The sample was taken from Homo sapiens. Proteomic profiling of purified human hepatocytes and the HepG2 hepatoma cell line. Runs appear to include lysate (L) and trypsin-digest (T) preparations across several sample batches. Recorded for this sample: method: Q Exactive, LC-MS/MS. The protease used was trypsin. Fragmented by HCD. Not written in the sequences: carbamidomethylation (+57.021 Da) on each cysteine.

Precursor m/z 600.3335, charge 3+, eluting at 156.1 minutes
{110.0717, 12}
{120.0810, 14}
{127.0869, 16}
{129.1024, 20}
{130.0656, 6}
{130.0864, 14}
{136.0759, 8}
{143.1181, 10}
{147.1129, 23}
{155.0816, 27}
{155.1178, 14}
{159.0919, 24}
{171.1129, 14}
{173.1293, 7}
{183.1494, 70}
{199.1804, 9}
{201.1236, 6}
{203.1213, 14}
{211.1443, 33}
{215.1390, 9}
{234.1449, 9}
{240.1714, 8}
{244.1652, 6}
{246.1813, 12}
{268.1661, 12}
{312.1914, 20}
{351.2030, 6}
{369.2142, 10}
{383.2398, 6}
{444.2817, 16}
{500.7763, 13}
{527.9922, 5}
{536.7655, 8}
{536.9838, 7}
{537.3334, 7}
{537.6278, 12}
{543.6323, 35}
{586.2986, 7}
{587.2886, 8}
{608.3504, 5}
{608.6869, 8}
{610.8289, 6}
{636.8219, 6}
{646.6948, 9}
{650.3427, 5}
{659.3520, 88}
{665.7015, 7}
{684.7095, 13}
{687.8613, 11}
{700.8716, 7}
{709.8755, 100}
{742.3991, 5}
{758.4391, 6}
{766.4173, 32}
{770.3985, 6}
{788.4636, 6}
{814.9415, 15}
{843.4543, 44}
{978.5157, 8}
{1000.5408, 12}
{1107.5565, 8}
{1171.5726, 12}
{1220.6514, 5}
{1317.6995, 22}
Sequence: IGPITPLEFYREHVK
Probability correct: 99%
Modified residues: none
Chemical formula: C85H131N21O22
Theoretical neutral mass: 1797.9778 Da
Error: +0.5 ppm
Matched intensity: 71%
Bond coverage: 11 of 14
Taxon: Homo sapiens
Residues whose order the peaks leave open: F9-E12
Explained peaks:
110.0717 → immonium H
120.0810 → immonium F
127.0869 → int GP-CO
129.1024 → y1-H2O+
130.0864 → y1-NH3+
136.0759 → immonium Y
143.1181 → a2+
147.1129 → y1+
155.0816 → int GP
171.1129 → b2+
183.1494 → int PI-CO
211.1443 → int PI
215.1390 → int IT
240.1714 → a3+
246.1813 → y2+
268.1661 → b3+
312.1914 → int PIT
369.2142 → int GPIT
383.2398 → y3+
543.6323 → y13+++
610.8289 → y9++
650.3427 → y10-H2O++
659.3520 → y10++
700.8716 → y11-H2O++
709.8755 → y11++
766.4173 → y12++
814.9415 → y13++
843.4543 → y14++
978.5157 → y7+
1107.5565 → y8+
1220.6514 → y9+
1317.6995 → y10+